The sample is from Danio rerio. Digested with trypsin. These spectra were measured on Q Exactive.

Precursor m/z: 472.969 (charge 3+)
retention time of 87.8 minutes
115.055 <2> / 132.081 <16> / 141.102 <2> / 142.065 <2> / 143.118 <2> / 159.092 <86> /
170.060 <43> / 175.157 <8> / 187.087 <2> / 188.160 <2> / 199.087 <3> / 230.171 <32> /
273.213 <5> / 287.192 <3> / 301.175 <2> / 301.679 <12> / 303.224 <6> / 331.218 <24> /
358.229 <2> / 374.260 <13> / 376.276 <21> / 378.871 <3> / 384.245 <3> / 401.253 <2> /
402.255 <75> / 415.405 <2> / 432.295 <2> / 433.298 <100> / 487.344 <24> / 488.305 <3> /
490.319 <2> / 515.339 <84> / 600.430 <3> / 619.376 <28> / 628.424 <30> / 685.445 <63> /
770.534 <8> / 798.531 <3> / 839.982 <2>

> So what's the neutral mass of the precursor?
Computed: 1415.885 Da. Method: (m/z − 1.00728) × 3.

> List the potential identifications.
[TMT6plex]-TAILGLWGK[TMT6plex] (0.99)

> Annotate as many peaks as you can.
ion	m/z
Imm-W	159.09
intact tag	230.17
y(3)-NH3²⁺	301.68
a(1)	303.22
b(1)	331.22
a(2)	374.26
y(1)	376.28
b(2)-H2O	384.25
b(2)	402.26
y(2)	433.30
a(3)	487.34
b(3)	515.34
a(4)	600.43
y(3)	619.38
b(4)	628.42
b(5)	685.45
a(6)	770.53
b(6)	798.53

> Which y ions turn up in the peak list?
y1, y2 and y3.